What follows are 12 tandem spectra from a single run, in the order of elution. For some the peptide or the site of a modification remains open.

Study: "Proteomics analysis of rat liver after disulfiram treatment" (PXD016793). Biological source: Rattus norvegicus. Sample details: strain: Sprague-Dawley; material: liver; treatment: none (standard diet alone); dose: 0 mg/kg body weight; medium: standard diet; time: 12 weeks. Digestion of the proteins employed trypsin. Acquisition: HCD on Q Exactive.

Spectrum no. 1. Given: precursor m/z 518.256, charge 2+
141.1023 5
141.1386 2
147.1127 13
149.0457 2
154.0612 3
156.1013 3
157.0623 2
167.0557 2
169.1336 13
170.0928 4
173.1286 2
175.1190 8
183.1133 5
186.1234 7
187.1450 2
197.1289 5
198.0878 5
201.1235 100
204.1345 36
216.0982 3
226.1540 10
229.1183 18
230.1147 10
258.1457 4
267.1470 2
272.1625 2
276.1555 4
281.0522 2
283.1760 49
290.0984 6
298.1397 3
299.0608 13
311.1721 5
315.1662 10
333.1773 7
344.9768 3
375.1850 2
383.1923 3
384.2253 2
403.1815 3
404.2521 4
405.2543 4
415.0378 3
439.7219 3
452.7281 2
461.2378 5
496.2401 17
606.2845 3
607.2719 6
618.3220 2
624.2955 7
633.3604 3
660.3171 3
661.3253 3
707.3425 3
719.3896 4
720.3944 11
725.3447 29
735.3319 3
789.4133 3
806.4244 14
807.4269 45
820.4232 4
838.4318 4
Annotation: y1 = 147.11, y2 = 204.13, y3 = 333.18, y4 = 496.24, y5 = 624.30, y6 = 725.34, y7 = 838.43, y8++ = 461.24, b3 = 198.09, b4 = 311.17, y2-H2O = 186.12, y3-H2O = 315.17, y5-H2O = 606.28, y5-NH3 = 607.27, y6-H2O = 707.34, y7-H2O = 820.42, y8-NH3++ = 452.73, a3 = 170.09, a4 = 283.18
Candidate: GGT[-18.0106]LTQYEGK (prob. 85%)
Explained intensity: 38% | Protein: UTP--glucose-1-phosphate uridylyltransferase (Ugp2, A0A9K3Y8H8) | Stretches of unproven order: none

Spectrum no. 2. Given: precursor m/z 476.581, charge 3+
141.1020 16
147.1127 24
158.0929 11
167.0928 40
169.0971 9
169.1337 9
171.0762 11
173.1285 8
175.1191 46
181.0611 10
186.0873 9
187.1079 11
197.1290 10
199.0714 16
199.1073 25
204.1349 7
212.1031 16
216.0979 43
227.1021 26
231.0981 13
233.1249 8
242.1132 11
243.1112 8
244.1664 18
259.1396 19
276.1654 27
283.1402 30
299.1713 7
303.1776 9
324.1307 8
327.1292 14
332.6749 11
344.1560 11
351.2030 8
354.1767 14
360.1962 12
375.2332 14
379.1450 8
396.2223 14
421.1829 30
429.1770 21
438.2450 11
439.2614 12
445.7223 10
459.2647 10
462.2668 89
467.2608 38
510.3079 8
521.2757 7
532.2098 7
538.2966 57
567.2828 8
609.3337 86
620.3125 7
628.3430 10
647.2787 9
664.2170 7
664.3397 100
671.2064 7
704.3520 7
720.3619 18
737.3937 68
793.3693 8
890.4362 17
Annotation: y1 = 147.11, y2 = 244.17, y3 = 438.25, y4 = 567.28, y5 = 664.34, y5++ = 332.67, y7 = 890.44, y7++ = 445.72, b2 = 169.10, b3 = 283.14, b4 = 354.18, b5 = 467.26, b6 = 538.30, b6-NH3 = 521.28, a2 = 141.10, int. NAL = 299.17, int. PNAL = 396.22, int. PEH[+57.0215] = 421.18, int. PEPEH[+57.0215] = 647.28
Candidate: APNALAPEPEH[+57.0215]PK (prob. 75%)

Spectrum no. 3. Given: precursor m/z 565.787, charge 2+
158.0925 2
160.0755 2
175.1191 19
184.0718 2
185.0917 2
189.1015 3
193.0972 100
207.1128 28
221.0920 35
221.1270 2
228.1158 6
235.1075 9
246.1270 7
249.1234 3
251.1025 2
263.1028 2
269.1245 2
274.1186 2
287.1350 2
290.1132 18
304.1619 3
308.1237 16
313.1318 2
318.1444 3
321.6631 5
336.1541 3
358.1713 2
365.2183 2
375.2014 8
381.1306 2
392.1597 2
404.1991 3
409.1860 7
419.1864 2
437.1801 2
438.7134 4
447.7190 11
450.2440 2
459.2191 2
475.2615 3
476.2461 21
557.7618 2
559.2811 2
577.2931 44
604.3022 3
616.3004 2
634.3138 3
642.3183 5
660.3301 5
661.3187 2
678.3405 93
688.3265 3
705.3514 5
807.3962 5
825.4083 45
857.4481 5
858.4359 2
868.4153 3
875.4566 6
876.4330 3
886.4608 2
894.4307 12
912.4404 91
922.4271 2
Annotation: no ion series assigned
Candidate: unknown

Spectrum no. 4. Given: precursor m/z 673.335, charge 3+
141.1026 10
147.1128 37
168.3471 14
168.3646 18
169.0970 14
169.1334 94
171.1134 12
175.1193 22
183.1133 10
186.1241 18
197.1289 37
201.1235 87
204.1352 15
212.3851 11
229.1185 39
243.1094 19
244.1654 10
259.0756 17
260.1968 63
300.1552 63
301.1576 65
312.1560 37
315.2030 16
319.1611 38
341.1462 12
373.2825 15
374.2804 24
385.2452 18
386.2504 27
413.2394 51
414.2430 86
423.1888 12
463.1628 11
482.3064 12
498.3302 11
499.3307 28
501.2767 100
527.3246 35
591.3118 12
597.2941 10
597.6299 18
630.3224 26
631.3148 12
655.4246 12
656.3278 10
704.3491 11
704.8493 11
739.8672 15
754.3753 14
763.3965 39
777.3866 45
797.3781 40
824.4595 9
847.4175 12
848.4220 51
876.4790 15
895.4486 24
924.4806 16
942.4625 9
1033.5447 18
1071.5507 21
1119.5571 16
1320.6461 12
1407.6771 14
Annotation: y1 = 175.12, y5 = 501.28, y6 = 630.32, y7 = 777.39, y8 = 848.42, y9 = 1033.54, y12 = 1320.65, y13 = 1407.68, y13++ = 704.35, y14++ = 739.87, y15++ = 797.38, y17++ = 895.45, y17+++ = 597.29, b2 = 229.12, a2 = 201.12, int. PVD = 312.16, y17+++ 13C = 597.63, y13++ 13C = 704.85
Candidate: VEPVDASGTEK[+57.0215]AFEPATGR (prob. 90%)
Explained intensity: 34% | Protein: 4-trimethylaminobutyraldehyde dehydrogenase (Aldh9a1, Q9JLJ3) | Stretches of unproven order: V1-E2, P3-V4, G8-E10, P15-G18

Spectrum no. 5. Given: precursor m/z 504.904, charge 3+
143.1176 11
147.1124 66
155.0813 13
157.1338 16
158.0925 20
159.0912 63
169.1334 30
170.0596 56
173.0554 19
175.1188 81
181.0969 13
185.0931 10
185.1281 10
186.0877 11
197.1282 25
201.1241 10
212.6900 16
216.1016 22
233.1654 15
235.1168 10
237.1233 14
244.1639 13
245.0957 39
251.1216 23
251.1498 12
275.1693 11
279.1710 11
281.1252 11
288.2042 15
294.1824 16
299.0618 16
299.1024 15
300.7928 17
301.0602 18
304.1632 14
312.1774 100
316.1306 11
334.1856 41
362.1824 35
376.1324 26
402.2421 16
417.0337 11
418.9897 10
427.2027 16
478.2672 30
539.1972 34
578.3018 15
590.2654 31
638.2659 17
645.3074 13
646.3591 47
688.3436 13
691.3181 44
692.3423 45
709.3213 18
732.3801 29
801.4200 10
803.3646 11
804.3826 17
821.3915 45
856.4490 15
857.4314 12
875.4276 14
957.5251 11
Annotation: y1 = 175.12, y2 = 312.18, y3 = 427.20, y4 = 590.27, y5 = 691.32, y7 = 875.43, b2 = 245.10, b3 = 376.13, b4 = 539.20, b5 = 638.27, y1-NH3 = 158.09, y7-H2O = 857.43, b2-CH4SO = 181.10, b6-CH4SO = 645.31, b7-H2O = 804.38
Candidate: PM[+15.9949]MYVALTYDHR (prob. 90%)
Explained intensity: 32% | Protein: Dihydrolipoyllysine-residue succinyltransferase component of 2-oxoglutarate dehydrogenase complex, mitochondrial (Dlst, Q01205) | Stretches of unproven order: P1-M2, A6-L7

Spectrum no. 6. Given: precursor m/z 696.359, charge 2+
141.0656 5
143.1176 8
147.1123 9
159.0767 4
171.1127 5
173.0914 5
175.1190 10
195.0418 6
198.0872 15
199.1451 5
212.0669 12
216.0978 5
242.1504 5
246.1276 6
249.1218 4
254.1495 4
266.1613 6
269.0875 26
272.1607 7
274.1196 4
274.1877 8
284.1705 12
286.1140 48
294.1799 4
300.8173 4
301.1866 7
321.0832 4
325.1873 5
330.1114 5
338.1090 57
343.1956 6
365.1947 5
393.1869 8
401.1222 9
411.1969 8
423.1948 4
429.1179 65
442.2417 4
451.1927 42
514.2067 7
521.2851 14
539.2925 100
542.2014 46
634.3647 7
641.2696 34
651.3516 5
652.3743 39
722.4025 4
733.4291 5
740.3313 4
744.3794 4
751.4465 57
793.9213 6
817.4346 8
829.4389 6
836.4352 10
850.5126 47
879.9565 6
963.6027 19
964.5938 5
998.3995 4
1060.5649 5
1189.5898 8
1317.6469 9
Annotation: y1 = 147.11, y2 = 284.17, y4 = 442.24, y5 = 539.29, y6 = 652.37, y7 = 751.45, y8 = 850.51, y9 = 963.60, b2 = 212.07, b3 = 269.09, b4 = 429.12, b5 = 542.20, b6 = 641.27, b7 = 740.33, y2-H2O = 266.16, y5-H2O = 521.29, y6-H2O = 634.36, y7-H2O = 733.43, b2-NH3 = 195.04, a4 = 401.12, a5 = 514.21, int. GT-H2O = 141.07, int. GT = 159.08, int. VV = 199.15, int. C[+57.0215]L-CO = 246.13, int. C[+57.0215]L = 274.12, int. PGTH = 393.19
Candidate: N[-17.0265]NGC[+57.0215]LVVLPGTHK (prob. 35%) / NN[-17.0265]GC[+57.0215]LVVLPGTHK (prob. 35%)
These differ only in where the modification sits.

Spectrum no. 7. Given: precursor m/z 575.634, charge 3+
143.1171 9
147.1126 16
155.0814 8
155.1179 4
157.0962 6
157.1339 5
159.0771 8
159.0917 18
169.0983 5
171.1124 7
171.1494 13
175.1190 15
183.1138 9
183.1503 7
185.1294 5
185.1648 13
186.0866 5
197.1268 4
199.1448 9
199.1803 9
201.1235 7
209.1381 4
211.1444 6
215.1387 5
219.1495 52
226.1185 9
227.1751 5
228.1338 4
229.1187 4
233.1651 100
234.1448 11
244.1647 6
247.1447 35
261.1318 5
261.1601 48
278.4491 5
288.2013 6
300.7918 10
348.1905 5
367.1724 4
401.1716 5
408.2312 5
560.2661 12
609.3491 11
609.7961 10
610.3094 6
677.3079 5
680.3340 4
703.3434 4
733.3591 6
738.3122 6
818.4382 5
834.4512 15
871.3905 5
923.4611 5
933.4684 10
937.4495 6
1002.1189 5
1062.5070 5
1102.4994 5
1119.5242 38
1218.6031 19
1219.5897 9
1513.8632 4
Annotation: y1 = 147.11, y2 = 234.14, y3 = 348.19, y7 = 818.44, y8 = 933.47, y9 = 1062.51, y10 = 1119.52, y10++ = 560.27, y11 = 1218.60, y11++ = 609.80, b2 = 261.16, b3 = 408.23, y10-NH3 = 1102.50, a2 = 233.17, int. VG = 157.10, int. VV-CO = 171.15, int. VV = 199.14, int. FV-CO = 219.15, int. NL = 228.13, int. FV = 247.14
Candidate: FLFVVGEDDKNLNSK (prob. 99%)
Explained intensity: 58% | Protein: Bile acid-CoA:amino acid N-acyltransferase (Baat, Q63276) | Stretches of unproven order: F1-L2, D9-L12

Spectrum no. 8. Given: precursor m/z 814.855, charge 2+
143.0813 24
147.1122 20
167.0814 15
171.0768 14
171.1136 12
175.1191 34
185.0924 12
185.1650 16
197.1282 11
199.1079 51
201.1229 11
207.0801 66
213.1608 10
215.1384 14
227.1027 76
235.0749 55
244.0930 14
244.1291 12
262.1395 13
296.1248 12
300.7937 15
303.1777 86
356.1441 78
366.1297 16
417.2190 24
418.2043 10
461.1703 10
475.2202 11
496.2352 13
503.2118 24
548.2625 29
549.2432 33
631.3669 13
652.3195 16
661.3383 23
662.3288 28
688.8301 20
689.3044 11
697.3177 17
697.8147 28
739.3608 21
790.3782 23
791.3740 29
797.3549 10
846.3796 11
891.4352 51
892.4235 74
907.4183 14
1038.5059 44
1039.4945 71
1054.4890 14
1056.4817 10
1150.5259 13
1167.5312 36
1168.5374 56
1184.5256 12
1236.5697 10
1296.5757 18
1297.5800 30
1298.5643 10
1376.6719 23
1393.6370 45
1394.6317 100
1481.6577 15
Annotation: y1 = 175.12, y2 = 303.18, y3 = 418.20, y4 = 549.24, y5 = 662.33, y6 = 791.37, y7 = 892.42, y8 = 1039.49, y9 = 1168.54, y10 = 1297.58, y11 = 1394.63, y11++ = 697.81, y12 = 1481.66, b2 = 235.07, b4 = 461.17, y9-H2O = 1150.53, y11-NH3++ = 689.30, b2-CH4SO = 171.08, a2 = 207.08, int. SP-H2O = 167.08, int. SP = 185.09, int. PE-CO = 199.11, int. PE = 227.10, int. N[+0.9840]Q = 244.09, int. PEE = 356.14, int. TEIM = 475.22, int. PEEF = 503.21
Candidate: M[+15.9949]SPEEFTEIMN[+0.9840]QR (prob. 95%)
Explained intensity: 60% | Protein: Hydroxymethylglutaryl-CoA synthase, mitochondrial (Hmgcs2, P22791) | Stretches of unproven order: none

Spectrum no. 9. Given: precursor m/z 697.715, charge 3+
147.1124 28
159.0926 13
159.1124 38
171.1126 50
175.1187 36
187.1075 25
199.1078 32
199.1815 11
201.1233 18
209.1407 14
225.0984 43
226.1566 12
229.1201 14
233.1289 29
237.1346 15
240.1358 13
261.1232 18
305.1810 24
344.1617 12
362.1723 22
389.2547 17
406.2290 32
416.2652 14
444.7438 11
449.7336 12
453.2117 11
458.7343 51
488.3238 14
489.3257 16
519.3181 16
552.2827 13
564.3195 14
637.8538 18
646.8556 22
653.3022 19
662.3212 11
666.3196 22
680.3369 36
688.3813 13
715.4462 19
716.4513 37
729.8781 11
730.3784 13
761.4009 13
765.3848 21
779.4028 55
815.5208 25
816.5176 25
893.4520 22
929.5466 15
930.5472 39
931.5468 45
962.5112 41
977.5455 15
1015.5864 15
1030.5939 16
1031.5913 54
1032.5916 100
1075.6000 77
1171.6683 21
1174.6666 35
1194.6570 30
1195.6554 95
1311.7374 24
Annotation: y1 = 147.11, y3 = 305.18, y4 = 406.23, y5 = 519.32, y9 = 962.51, y10 = 1075.60, y11 = 1174.67, y12 = 1311.74, b2 = 225.10, b4 = 453.21, b5 = 552.28, b6 = 680.34, b7 = 779.40, b8++ = 458.73, b13++ = 729.88, b6-H2O = 662.32, b7-H2O = 761.40, b8-H2O++ = 449.73, b13++ 13C = 730.38
Candidate: HSVEVQVHVLSENILTGTK picked at isotope +1 (prob. 99%)
Explained intensity: 32% | Protein: Cytosolic acyl coenzyme A thioester hydrolase (Acot7, Q64559) | Stretches of unproven order: H1-S2, V3-E4, S11-N13, G17-T18

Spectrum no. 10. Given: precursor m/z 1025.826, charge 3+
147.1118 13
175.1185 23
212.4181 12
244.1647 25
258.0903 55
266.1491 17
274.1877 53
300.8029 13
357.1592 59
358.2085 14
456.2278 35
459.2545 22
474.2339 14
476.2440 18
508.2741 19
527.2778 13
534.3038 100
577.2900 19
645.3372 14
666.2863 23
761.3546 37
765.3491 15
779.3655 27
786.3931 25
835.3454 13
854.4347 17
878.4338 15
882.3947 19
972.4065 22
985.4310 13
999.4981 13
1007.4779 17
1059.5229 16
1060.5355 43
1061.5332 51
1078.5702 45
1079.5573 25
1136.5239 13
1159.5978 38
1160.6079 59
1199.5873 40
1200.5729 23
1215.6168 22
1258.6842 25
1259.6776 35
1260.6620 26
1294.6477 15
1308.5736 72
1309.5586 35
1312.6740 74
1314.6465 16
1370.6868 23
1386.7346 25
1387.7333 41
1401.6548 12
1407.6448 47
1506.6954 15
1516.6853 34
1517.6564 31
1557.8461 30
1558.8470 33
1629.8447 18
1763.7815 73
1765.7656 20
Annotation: y1 = 175.12, y2 = 274.19, y4 = 476.24, y5 = 577.29, y6 = 779.37, y7 = 878.43, y8 = 1007.48, y9 = 1136.52, y11 = 1308.57, y12 = 1407.64, y13 = 1506.70, y15 = 1763.78, y15++ = 882.39, b5 = 527.28, b9 = 999.50, b11 = 1199.59, b12 = 1312.67, b25++ = 1401.65, y6-H2O = 761.35, b12-H2O = 1294.65, int. PC[+57.0215]V = 357.16, int. PC[+57.0215]VV = 456.23
Candidate: ALNDLKDQTEAIPC[+57.0215]VVGDEEVW[+15.9949]TSDVR (prob. 90%)
Explained intensity: 38% | Stretches of unproven order: A1-L5, K6-T9, E10-A11, P13-C14, G17-D18, S24-D25

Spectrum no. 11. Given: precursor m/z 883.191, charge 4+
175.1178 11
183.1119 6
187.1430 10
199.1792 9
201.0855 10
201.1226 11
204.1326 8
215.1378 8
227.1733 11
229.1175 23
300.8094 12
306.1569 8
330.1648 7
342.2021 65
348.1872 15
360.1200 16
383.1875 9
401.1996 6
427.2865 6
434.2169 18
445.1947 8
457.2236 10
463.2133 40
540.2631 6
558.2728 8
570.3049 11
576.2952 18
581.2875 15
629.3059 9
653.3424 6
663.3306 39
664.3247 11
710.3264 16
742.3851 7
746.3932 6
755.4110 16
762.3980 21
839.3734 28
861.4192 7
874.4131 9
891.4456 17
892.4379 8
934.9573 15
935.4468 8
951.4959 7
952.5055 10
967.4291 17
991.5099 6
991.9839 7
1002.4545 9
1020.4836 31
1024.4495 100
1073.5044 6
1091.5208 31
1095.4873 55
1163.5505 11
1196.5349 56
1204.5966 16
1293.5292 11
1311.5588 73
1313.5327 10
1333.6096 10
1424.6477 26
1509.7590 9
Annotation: y2 = 204.13, y4 = 348.19, y5 = 463.21, y6 = 576.30, y7 = 663.33, y8 = 762.40, y9 = 891.45, y10 = 1020.48, y11 = 1091.52, y12 = 1204.60, b2 = 215.14, b14++ = 755.41, b17++ = 934.96, b18++ = 991.51, b22++ = 1163.55, y9-NH3 = 874.41, y10-H2O = 1002.45, y11-H2O = 1073.50, b14-H2O++ = 746.39, a2 = 187.14, int. PDM[+15.9949] = 360.12, int. SAEL = 401.20, int. EEVS = 445.19
Candidate: TIGTKPVAHIDQFTPDM[+15.9949]LGSAELAEEVSLN[+0.9840]GSGK (prob. 85%)
Explained intensity: 33% | Protein: T-complex protein 1 subunit delta (Cct4, Q7TPB1) | Stretches of unproven order: T1-I2, G3-T14, P15-M17, G19-E22, G31-S32, G33-K34

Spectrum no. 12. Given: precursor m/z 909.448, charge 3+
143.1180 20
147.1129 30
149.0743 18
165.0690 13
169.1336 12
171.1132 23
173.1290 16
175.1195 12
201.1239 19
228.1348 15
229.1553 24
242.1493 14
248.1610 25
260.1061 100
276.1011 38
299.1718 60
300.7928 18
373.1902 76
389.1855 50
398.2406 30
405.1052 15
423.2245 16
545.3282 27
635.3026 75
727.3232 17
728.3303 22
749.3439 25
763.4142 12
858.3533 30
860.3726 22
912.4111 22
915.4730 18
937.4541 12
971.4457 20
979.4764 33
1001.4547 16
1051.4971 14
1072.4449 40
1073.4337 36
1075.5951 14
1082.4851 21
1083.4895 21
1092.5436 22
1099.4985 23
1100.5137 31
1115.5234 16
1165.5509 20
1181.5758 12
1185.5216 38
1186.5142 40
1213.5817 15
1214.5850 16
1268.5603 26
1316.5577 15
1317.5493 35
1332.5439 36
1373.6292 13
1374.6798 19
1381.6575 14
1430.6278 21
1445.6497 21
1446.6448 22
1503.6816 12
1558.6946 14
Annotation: y1 = 147.11, y2 = 248.16, y5 = 545.33, y9 = 1001.45, y20++ = 1115.52, y22++ = 1214.59, b2 = 171.11, b3 = 299.17, b4 = 398.24, b7 = 763.41, a2 = 143.12
Candidate: GLQVVEHAC[+57.0215]SVTSLMLGETM[+15.9949]PSITK and a sodium ion in place of a proton (+21.982 Da), position not fixed by the fragments (prob. 35%)